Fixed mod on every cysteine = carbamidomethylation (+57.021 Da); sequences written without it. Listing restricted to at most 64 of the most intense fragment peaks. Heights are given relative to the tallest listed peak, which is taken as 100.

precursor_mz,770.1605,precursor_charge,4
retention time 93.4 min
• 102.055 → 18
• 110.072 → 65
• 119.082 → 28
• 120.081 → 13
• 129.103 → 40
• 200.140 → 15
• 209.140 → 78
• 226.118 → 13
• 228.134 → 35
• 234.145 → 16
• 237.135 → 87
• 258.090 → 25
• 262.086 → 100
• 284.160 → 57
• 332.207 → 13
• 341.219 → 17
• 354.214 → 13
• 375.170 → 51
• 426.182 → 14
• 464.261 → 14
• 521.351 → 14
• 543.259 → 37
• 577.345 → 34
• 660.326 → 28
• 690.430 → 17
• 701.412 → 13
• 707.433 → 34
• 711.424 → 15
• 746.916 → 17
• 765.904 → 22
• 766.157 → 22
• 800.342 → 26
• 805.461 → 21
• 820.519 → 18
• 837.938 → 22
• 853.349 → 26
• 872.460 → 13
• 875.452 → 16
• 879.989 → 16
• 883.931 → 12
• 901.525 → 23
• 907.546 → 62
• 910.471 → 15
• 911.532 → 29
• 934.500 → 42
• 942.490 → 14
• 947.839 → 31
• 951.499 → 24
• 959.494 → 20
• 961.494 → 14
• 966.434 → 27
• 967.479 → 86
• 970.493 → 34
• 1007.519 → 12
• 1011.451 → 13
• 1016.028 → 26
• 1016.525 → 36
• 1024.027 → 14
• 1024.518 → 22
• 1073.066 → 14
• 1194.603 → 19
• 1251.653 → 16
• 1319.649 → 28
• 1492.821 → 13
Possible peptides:
1) HVLNLLDEIENIKQVPQKLEQCMASK, probability 99%
Mods: only the fixed ones
Monoisotopic mass: 3076.6049 Da
Error: +2.6 ppm
Share of listed intensity explained: 47%
Bond coverage: 13 of 25
Protein match: Exocyst complex component 4 (EXOC4, Q96A65)
Residues: 123-148
Protein's organism: Homo sapiens
Measured neutral mass: 3076.613 Da
Residues whose order the peaks leave open: H1-V2, L3-N4, N11-I12, K13-V15, P16-K18, E20-A24, S25-K26
Annotation:
ion	m/z
immonium E	102.055
immonium H	110.072
y1-H2O	129.103
a2	209.140
y2	234.145
b2	237.135
b3-H2O	332.207
internal-LNL	341.219
internal-PQK	354.214
b4	464.261
b5	577.345
y11^2	660.326
b6	690.430
precursor-NH3^4	765.904
precursor-NH3^4 isotope	766.157
b7	805.461
y14^2	837.938
y7	853.349
b15^2	879.989
b8	934.500
y16-H2O^2	942.490
y24^3	947.839
y16^2	951.499
y8	966.434
y17-NH3^2	1007.519
y17^2	1016.028
y17^2 isotope	1016.525
y20^2	1194.603
y11	1319.649

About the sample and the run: The specimen is from Homo sapiens. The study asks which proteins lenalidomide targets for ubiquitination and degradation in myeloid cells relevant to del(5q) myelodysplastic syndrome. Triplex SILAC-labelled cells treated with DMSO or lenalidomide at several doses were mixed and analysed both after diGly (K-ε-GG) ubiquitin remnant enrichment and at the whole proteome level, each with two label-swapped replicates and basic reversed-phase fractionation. For digestion, trypsin was used. Note that fragmentation was by HCD.